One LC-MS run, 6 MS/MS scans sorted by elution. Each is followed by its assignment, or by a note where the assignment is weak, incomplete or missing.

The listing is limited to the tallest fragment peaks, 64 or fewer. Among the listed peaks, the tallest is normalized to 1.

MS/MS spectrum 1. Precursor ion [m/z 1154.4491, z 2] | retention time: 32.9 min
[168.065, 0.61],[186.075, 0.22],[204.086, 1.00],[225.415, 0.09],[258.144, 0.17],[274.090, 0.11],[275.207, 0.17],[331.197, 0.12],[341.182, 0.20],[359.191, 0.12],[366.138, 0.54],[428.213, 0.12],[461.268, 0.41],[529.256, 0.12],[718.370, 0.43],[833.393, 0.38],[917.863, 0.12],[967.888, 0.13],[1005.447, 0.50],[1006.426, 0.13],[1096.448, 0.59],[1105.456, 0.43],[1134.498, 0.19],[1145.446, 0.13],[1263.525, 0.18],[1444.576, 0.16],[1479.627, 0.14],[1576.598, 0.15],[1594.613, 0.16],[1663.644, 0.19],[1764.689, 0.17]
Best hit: TGVTSTS(ph)DSEEEGDDQEGEKK
Reliability: fair
Other candidates: TGVTSTSDS(ph)EEEGDDQEGEKK (speculative); TGVTS(ph)TSDSEEEGDDQEGEKK (speculative); TGVTST(ph)SDSEEEGDDQEGEKK (speculative)
Too few site-determining ions to place the modification firmly.
Peak assignments for the leading candidate: 258.14 (b3), 275.21 (y2), 331.20 (a4), 341.18 (b4-H2O), 359.19 (b4), 428.21 (b5-H2O), 461.27 (y4), 529.26 (b6-H2O), 718.37 (y6), 833.39 (y7), 1005.45 (y9), 1105.46 (prec-H3PO4 2+), 1134.50 (y10), 1145.45 (prec-H2O 2+), 1263.53 (y11), 1479.63 (y13), 1576.60 (y14-H2O), 1594.61 (y14), 1663.64 (y15-H3PO4), 1764.69 (y16-H3PO4)

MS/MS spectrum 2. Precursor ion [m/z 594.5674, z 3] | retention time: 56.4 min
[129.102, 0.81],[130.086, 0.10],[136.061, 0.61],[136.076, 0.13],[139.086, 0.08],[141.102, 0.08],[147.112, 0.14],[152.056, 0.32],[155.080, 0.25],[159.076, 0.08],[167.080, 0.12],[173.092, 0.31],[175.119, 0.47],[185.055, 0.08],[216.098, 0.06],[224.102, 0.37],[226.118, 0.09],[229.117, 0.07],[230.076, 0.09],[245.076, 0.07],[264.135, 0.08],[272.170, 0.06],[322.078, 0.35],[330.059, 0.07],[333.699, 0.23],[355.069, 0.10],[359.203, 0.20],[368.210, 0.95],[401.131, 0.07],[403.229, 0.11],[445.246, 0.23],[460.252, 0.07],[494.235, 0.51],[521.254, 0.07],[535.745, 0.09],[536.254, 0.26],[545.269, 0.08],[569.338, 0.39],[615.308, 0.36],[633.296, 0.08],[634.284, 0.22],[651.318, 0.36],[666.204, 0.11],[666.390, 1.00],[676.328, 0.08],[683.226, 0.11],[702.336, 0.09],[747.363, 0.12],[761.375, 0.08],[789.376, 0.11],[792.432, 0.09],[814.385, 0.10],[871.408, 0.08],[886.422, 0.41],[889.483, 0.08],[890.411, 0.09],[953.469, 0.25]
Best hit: SS(ph)DEENGPPSSPDLDR
Reliability: tentative
Other candidates: S(ph)SDEENGPPSSPDLDR (tentative)
Too few site-determining ions to place the modification firmly.
Peak assignments for the leading candidate: 175.12 (y1), 401.13 (b4-H3PO4), 403.23 (y3), 615.31 (y5), 633.30 (y12-H2O 2+), 702.34 (y6), 789.38 (y7), 886.42 (y8)

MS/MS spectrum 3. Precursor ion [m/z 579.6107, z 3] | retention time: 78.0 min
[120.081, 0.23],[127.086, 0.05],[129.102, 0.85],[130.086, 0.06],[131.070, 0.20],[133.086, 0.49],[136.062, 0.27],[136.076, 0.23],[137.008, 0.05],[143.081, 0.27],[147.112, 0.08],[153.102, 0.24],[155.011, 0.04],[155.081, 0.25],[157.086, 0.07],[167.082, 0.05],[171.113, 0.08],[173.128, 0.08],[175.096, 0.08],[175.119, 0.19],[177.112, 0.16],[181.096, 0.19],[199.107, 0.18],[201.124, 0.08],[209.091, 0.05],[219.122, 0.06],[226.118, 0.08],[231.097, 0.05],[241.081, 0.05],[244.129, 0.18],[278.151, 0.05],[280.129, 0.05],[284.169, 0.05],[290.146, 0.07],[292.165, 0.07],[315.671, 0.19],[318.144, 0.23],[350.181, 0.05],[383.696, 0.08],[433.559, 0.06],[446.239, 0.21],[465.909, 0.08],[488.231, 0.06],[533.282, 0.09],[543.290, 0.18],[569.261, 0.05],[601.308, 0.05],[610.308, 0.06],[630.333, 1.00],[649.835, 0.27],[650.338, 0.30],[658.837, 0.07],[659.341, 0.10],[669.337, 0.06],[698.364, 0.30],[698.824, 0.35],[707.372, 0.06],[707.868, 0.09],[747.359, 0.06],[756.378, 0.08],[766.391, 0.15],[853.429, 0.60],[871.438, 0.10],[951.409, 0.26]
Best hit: AATPPGYKPGS(ph)PPNFR
Reliability: firm
Peak assignments: 120.08 (imm F), 127.09 (int. PG-CO), 136.08 (imm Y), 143.08 (b2), 155.08 (int. PG), 171.11 (int. TP-CO), 175.12 (y1), 181.10 (int. TP-H2O), 199.11 (int. TP), 226.12 (b3-H2O), 244.13 (b3), 292.17 (int. YK), 315.67 (y5 2+), 318.14 (int. PGY), 350.18 (y6-H3PO4 2+), 446.24 (int. PGYK), 533.28 (y4), 543.29 (int. PPGYK), 601.31 (y11-H3PO4 2+), 630.33 (y5), 649.84 (y12-H3PO4 2+), 650.34 (y12-H3PO4 2+ iso1), 698.36 (y13-H3PO4 2+), 698.82 (y12 2+), 756.38 (y7-H3PO4), 853.43 (y8-H3PO4), 951.41 (y8)

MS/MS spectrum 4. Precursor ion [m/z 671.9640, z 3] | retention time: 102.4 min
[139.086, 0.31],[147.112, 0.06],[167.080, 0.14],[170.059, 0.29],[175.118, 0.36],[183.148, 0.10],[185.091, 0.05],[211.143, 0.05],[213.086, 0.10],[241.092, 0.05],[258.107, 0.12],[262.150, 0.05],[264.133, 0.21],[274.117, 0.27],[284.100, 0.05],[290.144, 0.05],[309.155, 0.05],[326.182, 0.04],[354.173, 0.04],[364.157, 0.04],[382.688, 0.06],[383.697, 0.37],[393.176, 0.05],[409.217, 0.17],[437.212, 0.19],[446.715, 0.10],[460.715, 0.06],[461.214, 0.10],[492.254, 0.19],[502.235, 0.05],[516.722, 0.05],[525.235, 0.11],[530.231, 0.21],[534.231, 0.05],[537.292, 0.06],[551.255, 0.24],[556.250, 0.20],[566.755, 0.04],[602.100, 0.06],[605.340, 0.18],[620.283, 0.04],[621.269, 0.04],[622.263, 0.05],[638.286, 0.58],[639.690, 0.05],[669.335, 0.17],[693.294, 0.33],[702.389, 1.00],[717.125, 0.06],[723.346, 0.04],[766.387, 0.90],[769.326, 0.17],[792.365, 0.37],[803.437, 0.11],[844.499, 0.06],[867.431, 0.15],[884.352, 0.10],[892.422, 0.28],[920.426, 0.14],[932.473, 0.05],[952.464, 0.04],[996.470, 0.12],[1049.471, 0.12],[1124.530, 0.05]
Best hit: S(ph)PPEHYVQETPLM(ox)FSR
Reliability: firm
Peak assignments: 167.08 (b2-H3PO4), 175.12 (y1), 183.15 (int. PL-CO), 211.14 (int. PL), 258.11 (int. QE), 262.15 (y2), 264.13 (b3-H3PO4), 364.16 (int. PEH), 383.70 (y6 2+), 393.18 (b4-H3PO4), 409.22 (y3), 460.72 (b8-H3PO4 2+), 461.21 (int. PPEH), 492.25 (y4-CH4SO), 525.24 (b9-H3PO4 2+), 530.23 (b5-H3PO4), 556.25 (y4), 605.34 (y5-CH4SO), 669.34 (y5), 693.29 (b6-H3PO4), 702.39 (y6-CH4SO), 723.35 (int. PPEHYV), 766.39 (y6), 792.37 (b7-H3PO4), 803.44 (y7-CH4SO), 867.43 (y7), 920.43 (b8-H3PO4), 932.47 (y8-CH4SO), 996.47 (y8), 1049.47 (b9-H3PO4), 1124.53 (y9)

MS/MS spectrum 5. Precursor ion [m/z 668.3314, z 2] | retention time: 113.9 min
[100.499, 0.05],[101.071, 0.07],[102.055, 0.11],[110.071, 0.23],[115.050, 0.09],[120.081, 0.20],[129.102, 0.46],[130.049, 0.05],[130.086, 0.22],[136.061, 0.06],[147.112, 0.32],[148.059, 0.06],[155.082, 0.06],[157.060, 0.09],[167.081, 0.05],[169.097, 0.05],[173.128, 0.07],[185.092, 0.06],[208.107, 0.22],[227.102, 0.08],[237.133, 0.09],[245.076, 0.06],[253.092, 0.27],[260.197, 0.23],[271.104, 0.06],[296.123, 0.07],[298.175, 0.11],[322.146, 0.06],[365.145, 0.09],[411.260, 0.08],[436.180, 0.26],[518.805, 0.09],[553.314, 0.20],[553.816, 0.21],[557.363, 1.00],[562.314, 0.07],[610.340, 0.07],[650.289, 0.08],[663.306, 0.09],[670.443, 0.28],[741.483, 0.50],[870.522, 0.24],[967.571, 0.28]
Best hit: GGSS(ph)PEALPSLLK
Reliability: good
Peak assignments: 102.06 (imm E), 115.05 (b2), 129.10 (y1-H2O), 130.09 (y1-NH3), 147.11 (y1), 167.08 (int. PS-H2O), 185.09 (int. PS), 227.10 (int. PE), 260.20 (y2), 271.10 (b4-H3PO4), 298.18 (int. LPS), 411.26 (int. LPSL), 518.81 (y10-H3PO4 2+), 557.36 (y5), 562.31 (y11-H3PO4 2+), 670.44 (y6), 741.48 (y7), 870.52 (y8), 967.57 (y9)

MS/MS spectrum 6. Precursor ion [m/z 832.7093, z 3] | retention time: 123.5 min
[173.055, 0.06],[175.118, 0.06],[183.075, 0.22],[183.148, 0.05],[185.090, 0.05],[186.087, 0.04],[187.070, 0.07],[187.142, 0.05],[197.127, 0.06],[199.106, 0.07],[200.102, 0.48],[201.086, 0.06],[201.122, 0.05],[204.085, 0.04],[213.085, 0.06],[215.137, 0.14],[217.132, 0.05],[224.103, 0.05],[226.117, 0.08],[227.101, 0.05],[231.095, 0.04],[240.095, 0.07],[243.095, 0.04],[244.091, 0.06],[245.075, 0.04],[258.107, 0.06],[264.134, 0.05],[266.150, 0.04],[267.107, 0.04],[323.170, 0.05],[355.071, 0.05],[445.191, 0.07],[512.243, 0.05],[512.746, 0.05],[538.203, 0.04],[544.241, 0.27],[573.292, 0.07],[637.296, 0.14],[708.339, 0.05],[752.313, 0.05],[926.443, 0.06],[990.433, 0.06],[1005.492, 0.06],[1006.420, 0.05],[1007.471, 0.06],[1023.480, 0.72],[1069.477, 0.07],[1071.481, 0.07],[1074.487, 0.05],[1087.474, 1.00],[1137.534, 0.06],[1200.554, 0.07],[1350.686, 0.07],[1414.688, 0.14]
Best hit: AQWGS(ph)NMQVTLIPTHDSEVM(ox)R
Reliability: good
Peak assignments: 175.12 (y1), 183.08 (b2-NH3), 187.14 (int. TL-CO), 197.13 (int. TL-H2O), 199.11 (int. PT), 200.10 (b2), 201.12 (int. VT), 215.14 (int. TL), 445.19 (y7 2+), 512.24 (y9-CH4SO 2+), 512.75 (y9-CH4SO 2+ iso1), 544.24 (y9 2+), 573.29 (y5-CH4SO), 637.30 (y5), 752.31 (y6), 990.43 (y8), 1023.48 (y9-CH4SO), 1069.48 (y9-H2O), 1087.47 (y9), 1200.55 (y10), 1350.69 (y12-CH4SO), 1414.69 (y12)

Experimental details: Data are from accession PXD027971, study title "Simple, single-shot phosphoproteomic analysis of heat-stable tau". The study covers Macaca mulatta and Rattus norvegicus. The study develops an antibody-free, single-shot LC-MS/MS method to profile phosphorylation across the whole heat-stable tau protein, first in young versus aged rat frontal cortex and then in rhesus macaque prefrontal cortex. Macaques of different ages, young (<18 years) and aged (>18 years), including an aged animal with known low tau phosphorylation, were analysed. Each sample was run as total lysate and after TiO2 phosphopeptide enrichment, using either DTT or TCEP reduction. Conditions of this sample: material: dorsolateral prefrontal cortex; time: 19.5 years of age; age group: aged, low tau phosphorylation; extract: heat-stable fraction, TiO2 phosphopeptide enrichment. The protease used was trypsin. The instrument was Q Exactive.